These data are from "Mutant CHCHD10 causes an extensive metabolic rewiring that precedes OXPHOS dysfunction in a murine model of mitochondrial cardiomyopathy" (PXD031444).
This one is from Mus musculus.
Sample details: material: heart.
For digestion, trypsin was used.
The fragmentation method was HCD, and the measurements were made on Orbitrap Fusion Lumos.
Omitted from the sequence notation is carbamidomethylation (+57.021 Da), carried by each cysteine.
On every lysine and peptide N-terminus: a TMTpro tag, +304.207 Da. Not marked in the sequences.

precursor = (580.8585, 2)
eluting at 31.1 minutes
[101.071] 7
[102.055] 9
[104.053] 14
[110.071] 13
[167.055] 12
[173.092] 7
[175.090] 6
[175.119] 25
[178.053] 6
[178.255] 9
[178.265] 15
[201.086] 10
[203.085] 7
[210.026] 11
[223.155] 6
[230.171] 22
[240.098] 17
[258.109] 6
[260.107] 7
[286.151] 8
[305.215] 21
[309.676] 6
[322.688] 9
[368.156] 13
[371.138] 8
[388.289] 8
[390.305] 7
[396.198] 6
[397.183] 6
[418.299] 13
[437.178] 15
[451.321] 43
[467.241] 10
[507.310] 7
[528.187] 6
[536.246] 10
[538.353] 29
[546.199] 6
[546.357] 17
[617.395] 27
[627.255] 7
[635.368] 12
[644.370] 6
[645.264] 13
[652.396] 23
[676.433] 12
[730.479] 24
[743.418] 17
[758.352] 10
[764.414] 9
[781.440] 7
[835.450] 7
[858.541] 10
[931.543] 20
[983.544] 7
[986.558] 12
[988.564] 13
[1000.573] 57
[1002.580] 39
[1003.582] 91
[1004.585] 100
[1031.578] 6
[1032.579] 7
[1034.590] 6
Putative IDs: {"LQAIQQR": "90%"}
Modifications: only the fixed ones | Elemental formula: C44[13C]7H90N14[15N]2O14 | Precursor mass error: +2.3 ppm | Explained intensity: 18% | Protein: Hypoxia-inducible factor 1-alpha inhibitor (Hif1an, Q8BLR9) | Residues: 132-138 | Protein's organism: Mus musculus
Peaks accounted for:
ion	m/z
b3	617.395
y1	175.119
b4	730.479
intact tag	305.215
b2	546.357
y6	743.418
b1	418.299
b5	858.541
y2-NH3	286.151
imm Q	101.071
a1	390.305